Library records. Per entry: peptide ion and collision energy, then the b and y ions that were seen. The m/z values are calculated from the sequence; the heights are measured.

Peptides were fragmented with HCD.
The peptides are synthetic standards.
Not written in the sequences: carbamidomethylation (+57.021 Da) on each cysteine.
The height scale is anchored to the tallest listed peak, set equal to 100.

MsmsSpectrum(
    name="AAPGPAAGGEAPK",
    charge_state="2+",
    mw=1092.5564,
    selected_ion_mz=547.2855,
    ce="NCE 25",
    ms2=[
    (143.08, 1, "b2+"),
    (147.11, 1, "y1+"),
    (240.13, 1, "b3+"),
    (244.17, 1, "y2+"),
    (297.16, 1, "b4+"),
    (315.20, 1, "y3+"),
    (394.21, 1, "b5+"),
    (399.21, 5, "y9++"),
    (427.72, 1, "y10++"),
    (465.25, 1, "b6+"),
    (476.25, 100, "y11++"),
    (501.27, 1, "y5+"),
    (511.77, 2, "y12++"),
    (558.29, 1, "y6+"),
    (629.33, 1, "y7+"),
    (700.36, 1, "y8+"),
    (797.42, 2, "y9+"),
    (850.41, 1, "b11+"),
    (854.44, 1, "y10+"),
    (951.49, 2, "y11+")
]
)

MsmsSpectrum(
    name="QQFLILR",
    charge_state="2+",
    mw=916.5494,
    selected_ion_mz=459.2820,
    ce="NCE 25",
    ms2=[
    (175.12, 21, "y1+"),
    (257.12, 13, "b2+"),
    (257.69, 2, "y4++"),
    (288.20, 72, "y2+"),
    (331.22, 12, "y5++"),
    (395.25, 1, "y6++"),
    (401.29, 98, "y3+"),
    (404.19, 3, "b3+"),
    (514.37, 58, "y4+"),
    (517.28, 1, "b4+"),
    (630.36, 1, "b5+"),
    (661.44, 100, "y5+"),
    (743.45, 1, "b6+"),
    (789.50, 5, "y6+")
]
)

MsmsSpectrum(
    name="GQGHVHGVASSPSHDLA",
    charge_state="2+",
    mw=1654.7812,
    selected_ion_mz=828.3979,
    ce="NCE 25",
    ms2=[
    (380.17, 9, "b4+"),
    (455.22, 8, "y4+"),
    (479.24, 16, "b5+"),
    (616.30, 13, "b6+"),
    (639.31, 23, "y6+"),
    (669.82, 16, "b14++"),
    (673.32, 6, "b7+"),
    (707.35, 7, "y14++"),
    (726.34, 9, "y7+"),
    (727.33, 100, "b15++"),
    (735.86, 14, "y15++"),
    (772.38, 11, "b8+"),
    (783.87, 83, "b16++"),
    (813.37, 10, "y8+"),
    (843.42, 7, "b9+"),
    (884.41, 11, "y9+"),
    (1017.49, 8, "b11+"),
    (1040.50, 15, "y11+"),
    (1177.56, 21, "y12+")
]
)

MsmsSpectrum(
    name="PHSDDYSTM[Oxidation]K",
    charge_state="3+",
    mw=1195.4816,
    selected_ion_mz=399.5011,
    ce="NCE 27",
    ms2=[
    (147.11, 5, "y1+"),
    (219.09, 3, "b4++"),
    (235.12, 29, "b2+"),
    (241.62, 4, "y4++"),
    (276.61, 21, "b5++"),
    (294.15, 15, "y2+"),
    (395.20, 29, "y3+"),
    (437.18, 14, "b4+"),
    (482.23, 62, "y4+"),
    (552.20, 100, "b5+"),
    (645.29, 3, "y5+"),
    (715.27, 10, "b6+")
]
)

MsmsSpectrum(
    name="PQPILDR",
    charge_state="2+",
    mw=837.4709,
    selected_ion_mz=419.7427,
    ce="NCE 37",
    ms2=[
    (175.12, 43, "y1+"),
    (226.12, 28, "b2+"),
    (290.15, 5, "y2+"),
    (307.19, 3, "y5++"),
    (323.17, 1, "b3+"),
    (403.23, 14, "y3+"),
    (516.31, 13, "y4+"),
    (613.37, 100, "y5+"),
    (741.43, 4, "y6+")
]
)

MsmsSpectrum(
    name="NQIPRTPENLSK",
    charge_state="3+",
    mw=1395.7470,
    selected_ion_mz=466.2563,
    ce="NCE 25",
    ms2=[
    (147.11, 1, "y1+"),
    (234.14, 2, "y2+"),
    (243.11, 16, "b2+"),
    (344.19, 1, "y6++"),
    (347.23, 1, "y3+"),
    (356.19, 4, "b3+"),
    (461.27, 2, "y4+"),
    (472.76, 2, "y8++"),
    (521.29, 100, "y9++"),
    (525.77, 1, "b9++"),
    (577.83, 51, "y10++"),
    (582.31, 1, "b10++"),
    (590.31, 1, "y5+"),
    (641.86, 6, "y11++"),
    (687.37, 1, "y6+"),
    (788.41, 1, "y7+")
]
)

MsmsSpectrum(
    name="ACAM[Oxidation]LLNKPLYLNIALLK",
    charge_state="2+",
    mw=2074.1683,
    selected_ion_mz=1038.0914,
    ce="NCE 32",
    ms2=[
    (147.11, 26, "y1+"),
    (232.08, 27, "b2+"),
    (260.20, 40, "y2+"),
    (303.11, 42, "b3+"),
    (373.28, 28, "y3+"),
    (444.32, 31, "y4+"),
    (450.15, 40, "b4+"),
    (557.40, 11, "y5+"),
    (563.23, 44, "b5+"),
    (564.80, 5, "b10++"),
    (646.33, 14, "b11++"),
    (671.45, 17, "y6+"),
    (676.32, 32, "b6+"),
    (702.87, 13, "b12++"),
    (759.89, 28, "b13++"),
    (784.53, 7, "y7+"),
    (790.36, 9, "b7+"),
    (816.44, 18, "b14++"),
    (851.95, 7, "b15++"),
    (908.50, 6, "b16++"),
    (918.45, 7, "b8+"),
    (922.56, 8, "y16++"),
    (947.59, 9, "y8+"),
    (1002.57, 5, "y17++"),
    (1128.59, 5, "b10+"),
    (1157.73, 100, "y10+"),
    (1285.82, 24, "y11+"),
    (1291.65, 10, "b11+"),
    (1399.87, 32, "y12+"),
    (1404.74, 7, "b12+"),
    (1512.95, 19, "y13+"),
    (1626.04, 7, "y14+")
]
)

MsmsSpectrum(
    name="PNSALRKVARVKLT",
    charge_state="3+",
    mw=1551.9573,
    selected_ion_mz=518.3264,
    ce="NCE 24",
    ms2=[
    (120.07, 48, "y1+"),
    (212.10, 25, "b2+"),
    (233.15, 4, "y2+"),
    (299.14, 3, "b3+"),
    (320.18, 3, "b6++"),
    (384.23, 6, "b7++"),
    (433.76, 7, "b8++"),
    (627.92, 12, "y11++"),
    (660.91, 20, "b12++"),
    (671.44, 88, "y12++"),
    (717.46, 35, "b13++"),
    (728.46, 100, "y13++")
]
)

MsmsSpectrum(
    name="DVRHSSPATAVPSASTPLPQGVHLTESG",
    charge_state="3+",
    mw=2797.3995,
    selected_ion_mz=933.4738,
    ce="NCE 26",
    ms2=[
    (425.71, 6, "b8++"),
    (476.24, 23, "b9++"),
    (511.75, 100, "b10++"),
    (512.76, 13, "y10++"),
    (561.29, 65, "b11++"),
    (609.81, 7, "b12++"),
    (617.82, 11, "y12++"),
    (643.30, 11, "y6+"),
    (653.33, 7, "b13++"),
    (682.33, 9, "b6+"),
    (688.85, 9, "b14++"),
    (711.86, 6, "y14++"),
    (732.37, 8, "b15++"),
    (782.89, 7, "b16++"),
    (790.90, 6, "y16++"),
    (799.39, 8, "y8+"),
    (839.43, 41, "y17++"),
    (850.42, 6, "b8+"),
    (888.96, 6, "y18++"),
    (927.45, 9, "y9+"),
    (1022.50, 25, "b10+"),
    (1024.51, 44, "y10+"),
    (1121.57, 95, "b11+"),
    (1234.64, 56, "y12+"),
    (1335.69, 10, "y13+"),
    (1422.72, 12, "y14+"),
    (1677.84, 55, "y17+")
]
)

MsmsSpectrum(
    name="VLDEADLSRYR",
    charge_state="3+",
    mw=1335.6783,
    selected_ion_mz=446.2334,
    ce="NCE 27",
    ms2=[
    (175.12, 4, "y1+"),
    (213.16, 6, "b2+"),
    (328.19, 1, "b3+"),
    (338.18, 1, "y2+"),
    (347.70, 10, "y5++"),
    (405.22, 2, "y6++"),
    (440.74, 8, "y7++"),
    (505.26, 20, "y8++"),
    (562.77, 100, "y9++"),
    (581.32, 1, "y4+"),
    (619.31, 46, "y10++"),
    (694.40, 1, "y5+"),
    (880.46, 1, "y7+")
]
)

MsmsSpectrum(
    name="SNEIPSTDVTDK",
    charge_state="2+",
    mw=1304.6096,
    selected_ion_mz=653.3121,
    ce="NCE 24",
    ms2=[
    (147.11, 1, "y1+"),
    (202.08, 12, "b2+"),
    (262.14, 1, "y2+"),
    (331.12, 49, "b3+"),
    (363.19, 1, "y3+"),
    (431.71, 4, "y8++"),
    (444.21, 24, "b4+"),
    (462.26, 1, "y4+"),
    (488.25, 1, "y9++"),
    (541.26, 1, "b5+"),
    (552.77, 1, "y10++"),
    (577.28, 1, "y5+"),
    (609.80, 1, "y11++"),
    (678.33, 1, "y6+"),
    (765.36, 1, "y7+"),
    (862.42, 100, "y8+"),
    (943.44, 1, "b9+"),
    (975.50, 8, "y9+"),
    (1104.54, 4, "y10+"),
    (1159.51, 1, "b11+")
]
)

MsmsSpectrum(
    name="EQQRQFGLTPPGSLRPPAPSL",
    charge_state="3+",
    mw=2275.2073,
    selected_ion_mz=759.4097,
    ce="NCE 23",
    ms2=[
    (132.10, 1, "y1+"),
    (219.13, 1, "y2+"),
    (258.11, 1, "b2+"),
    (316.19, 2, "y3+"),
    (409.20, 1, "b6++"),
    (437.71, 1, "b7++"),
    (469.28, 1, "y9++"),
    (494.25, 2, "b8++"),
    (542.27, 1, "b4+"),
    (544.78, 6, "b9++"),
    (546.31, 4, "y11++"),
    (581.33, 1, "y6+"),
    (593.30, 3, "b10++"),
    (594.84, 100, "y12++"),
    (641.83, 1, "b11++"),
    (645.36, 4, "y13++"),
    (670.33, 1, "b5+"),
    (670.34, 1, "b12++"),
    (713.86, 1, "b13++"),
    (730.42, 1, "y15++"),
    (737.43, 1, "y7+"),
    (770.40, 1, "b14++"),
    (817.40, 1, "b6+"),
    (848.45, 1, "b15++"),
    (850.51, 1, "y8+"),
    (874.42, 1, "b7+"),
    (937.55, 1, "y9+"),
    (946.03, 1, "y18++"),
    (981.02, 1, "b18++"),
    (987.50, 4, "b8+"),
    (994.57, 2, "y10+"),
    (1010.06, 1, "y19++"),
    (1073.06, 1, "b20++"),
    (1074.09, 1, "y20++"),
    (1088.55, 25, "b9+"),
    (1091.62, 10, "y11+"),
    (1188.67, 10, "y12+"),
    (1289.72, 1, "y13+")
]
)

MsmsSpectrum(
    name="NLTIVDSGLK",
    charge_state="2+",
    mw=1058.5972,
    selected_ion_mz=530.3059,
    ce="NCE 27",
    ms2=[
    (147.11, 1, "y1+"),
    (228.13, 34, "b2+"),
    (260.20, 1, "y2+"),
    (317.22, 1, "y3+"),
    (329.18, 8, "b3+"),
    (366.22, 1, "y7++"),
    (404.25, 4, "y4+"),
    (416.74, 1, "y8++"),
    (442.27, 1, "b4+"),
    (473.28, 1, "y9++"),
    (519.28, 7, "y5+"),
    (618.35, 23, "y6+"),
    (731.43, 28, "y7+"),
    (832.48, 100, "y8+")
]
)